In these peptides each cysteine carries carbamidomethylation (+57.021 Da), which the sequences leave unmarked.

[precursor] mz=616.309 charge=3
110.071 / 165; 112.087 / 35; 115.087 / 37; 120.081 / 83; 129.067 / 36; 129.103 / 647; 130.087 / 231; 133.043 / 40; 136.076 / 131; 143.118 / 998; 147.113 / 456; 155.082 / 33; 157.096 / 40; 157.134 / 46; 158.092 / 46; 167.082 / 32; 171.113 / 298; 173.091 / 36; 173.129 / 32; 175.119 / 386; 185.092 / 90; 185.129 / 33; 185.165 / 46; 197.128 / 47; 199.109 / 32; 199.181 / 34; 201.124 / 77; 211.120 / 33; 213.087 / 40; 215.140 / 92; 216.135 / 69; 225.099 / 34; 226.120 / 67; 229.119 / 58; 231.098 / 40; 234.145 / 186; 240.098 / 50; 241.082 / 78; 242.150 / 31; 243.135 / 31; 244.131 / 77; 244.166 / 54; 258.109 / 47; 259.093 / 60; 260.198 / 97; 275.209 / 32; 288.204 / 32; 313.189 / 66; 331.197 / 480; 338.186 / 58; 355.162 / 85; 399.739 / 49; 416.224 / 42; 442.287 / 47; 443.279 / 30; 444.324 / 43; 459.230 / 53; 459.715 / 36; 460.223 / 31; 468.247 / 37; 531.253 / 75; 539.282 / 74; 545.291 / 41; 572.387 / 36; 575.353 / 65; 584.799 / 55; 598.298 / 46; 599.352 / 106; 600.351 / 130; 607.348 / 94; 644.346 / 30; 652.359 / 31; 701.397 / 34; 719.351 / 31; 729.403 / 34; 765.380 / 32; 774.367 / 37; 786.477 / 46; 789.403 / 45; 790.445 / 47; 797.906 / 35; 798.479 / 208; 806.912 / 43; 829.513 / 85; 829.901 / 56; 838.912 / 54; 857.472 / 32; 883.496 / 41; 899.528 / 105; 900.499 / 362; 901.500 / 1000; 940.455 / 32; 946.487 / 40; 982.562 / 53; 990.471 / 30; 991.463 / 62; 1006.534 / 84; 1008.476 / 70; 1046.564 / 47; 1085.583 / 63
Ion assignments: y1-H2O at 129.103, y1-NH3 at 130.087, a2 at 143.118, y1 at 147.113, b2 at 171.113, y2 at 260.198, QLA internal at 313.189, PEQ internal at 355.162, y7^2+ at 399.739, y4 at 444.324, PEQL internal at 468.247, y5 at 572.387, y13-H2O^2+ at 765.380, y7 at 798.479, y14-CH4SO^2+ at 806.912, y14-H2O^2+ at 829.901, y14^2+ at 838.912, y8 at 899.528, y9-CH4SO at 982.562, y9 at 1046.564
Peptide call: AVEEEDKM(ox)TPEQLAIK
Match confidence: 99%
Other candidates: none
Modifications: oxidation on M8
Calculated mass: 1845.9030 Da
Share of listed intensity explained: 36%
Backbone bonds with an ion: 8 of 15
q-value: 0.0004
Order taken from the database: A1-V2, E3-K7, P10-E11, L13-A14

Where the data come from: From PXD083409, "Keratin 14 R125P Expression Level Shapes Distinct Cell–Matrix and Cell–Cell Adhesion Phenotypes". Origin (species): Homo sapiens. Proteolysis was carried out with trypsin. Measurements were performed with Q Exactive HF as the instrument.